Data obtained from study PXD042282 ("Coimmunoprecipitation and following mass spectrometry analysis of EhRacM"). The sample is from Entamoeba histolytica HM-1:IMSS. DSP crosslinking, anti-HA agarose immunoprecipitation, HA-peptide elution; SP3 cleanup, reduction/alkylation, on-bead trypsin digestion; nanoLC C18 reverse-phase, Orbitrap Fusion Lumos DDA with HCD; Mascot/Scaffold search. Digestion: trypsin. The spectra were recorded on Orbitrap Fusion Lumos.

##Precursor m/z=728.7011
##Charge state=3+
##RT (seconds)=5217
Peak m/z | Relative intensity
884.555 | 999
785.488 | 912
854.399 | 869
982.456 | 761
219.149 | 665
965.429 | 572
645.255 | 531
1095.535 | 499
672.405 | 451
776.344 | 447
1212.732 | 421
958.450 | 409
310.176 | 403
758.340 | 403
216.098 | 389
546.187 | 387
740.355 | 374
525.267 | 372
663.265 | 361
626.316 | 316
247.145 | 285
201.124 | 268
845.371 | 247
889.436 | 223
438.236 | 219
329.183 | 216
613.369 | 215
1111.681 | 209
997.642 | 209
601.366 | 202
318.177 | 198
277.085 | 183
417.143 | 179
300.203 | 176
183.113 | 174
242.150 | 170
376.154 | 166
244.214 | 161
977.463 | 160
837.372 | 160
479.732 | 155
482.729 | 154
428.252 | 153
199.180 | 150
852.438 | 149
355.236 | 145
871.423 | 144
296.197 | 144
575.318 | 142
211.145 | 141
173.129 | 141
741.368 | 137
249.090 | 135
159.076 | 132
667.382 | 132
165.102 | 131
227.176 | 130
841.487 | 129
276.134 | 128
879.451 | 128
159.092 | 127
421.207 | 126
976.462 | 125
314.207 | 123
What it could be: {"ESAM[Oxidation]EVLLSLIQNNTSQYK": 0.99}
Molecular formula: C93H154N24O34S
Theoretical neutral mass: 2183.0780 Da
Explained intensity: 59%
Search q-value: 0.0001
Protein match: HEAT repeat domain containing protein (EHI_064450, C4M0B4)
Precursor neutral mass: 2183.081 Da
Residues the ladder does not order: E1-V6, Y18-K19
Fragment ions: 159.076 internal-SA; 173.129 internal-LS-CO; 183.113 internal-LS-H2O; 199.180 internal-LL-CO; 201.124 internal-LS; 216.098 internal-NT; 227.176 internal-LL; 242.150 internal-IQ; 249.090 internal-M[Oxidation]E-CO; 277.085 internal-M[Oxidation]E; 296.197 internal-LLS-H2O; 310.176 y2; 314.207 internal-LLS; 355.236 internal-LIQ; 376.154 internal-M[Oxidation]EV; 417.143 b4-H2O; 421.207 y3-NH3; 438.236 y3; 482.729 y8-H2O++; 525.267 y4; 546.187 b5-H2O; 626.316 y5; 645.255 b6-H2O; 663.265 b6; 740.355 y6; 758.340 b7-H2O; 776.344 b7; 837.372 y7-NH3; 854.399 y7; 871.423 b8-H2O; 889.436 b8; 958.450 b9-H2O; 965.429 y8-NH3; 976.462 b9; 982.456 y8; 1095.535 y9